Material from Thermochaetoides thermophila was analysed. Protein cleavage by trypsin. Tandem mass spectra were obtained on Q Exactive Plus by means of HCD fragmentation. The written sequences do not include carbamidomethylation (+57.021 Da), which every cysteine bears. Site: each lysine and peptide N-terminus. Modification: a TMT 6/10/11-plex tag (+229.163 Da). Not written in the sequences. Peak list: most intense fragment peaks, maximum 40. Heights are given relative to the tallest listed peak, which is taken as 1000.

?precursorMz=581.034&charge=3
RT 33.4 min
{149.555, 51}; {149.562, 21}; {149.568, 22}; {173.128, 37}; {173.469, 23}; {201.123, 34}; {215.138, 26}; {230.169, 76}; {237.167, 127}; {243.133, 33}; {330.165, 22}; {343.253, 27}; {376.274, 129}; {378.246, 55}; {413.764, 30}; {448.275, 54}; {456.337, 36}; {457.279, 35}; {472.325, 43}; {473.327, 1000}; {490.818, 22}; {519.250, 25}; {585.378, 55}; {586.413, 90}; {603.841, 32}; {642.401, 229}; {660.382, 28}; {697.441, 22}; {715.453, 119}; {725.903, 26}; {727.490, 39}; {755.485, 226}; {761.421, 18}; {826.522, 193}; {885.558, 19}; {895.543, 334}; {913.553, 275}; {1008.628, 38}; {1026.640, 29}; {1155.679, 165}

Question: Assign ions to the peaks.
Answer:
- 376.27: y(1)+
- 473.33: y(2)+
- 237.17: y(2)++
- 586.41: y(3)+
- 715.45: y(4)+
- 343.25: b(1)+
- 456.34: b(2)+
- 585.38: b(3)+
- 642.40: b(4)+
- 755.49: b(5)+
- 826.52: b(6)+
- 913.55: b(7)+
- 1026.64: b(8)+
- 1155.68: b(9)+
- 697.44: y(4)-H2O+
- 895.54: b(7)-H2O+
- 1008.63: b(8)-H2O+
- 727.49: a(5)+
- 885.56: a(7)+
- 173.13: internal-SI-CO
- 201.12: internal-SI
- 215.14: internal-IE-CO
- 243.13: internal-IE
- 330.17: internal-SIE
- 230.17: intact tag

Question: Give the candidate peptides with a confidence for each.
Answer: LIEGLASIEIPK
Chance of being right: 99%

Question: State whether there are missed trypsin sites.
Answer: None were missed.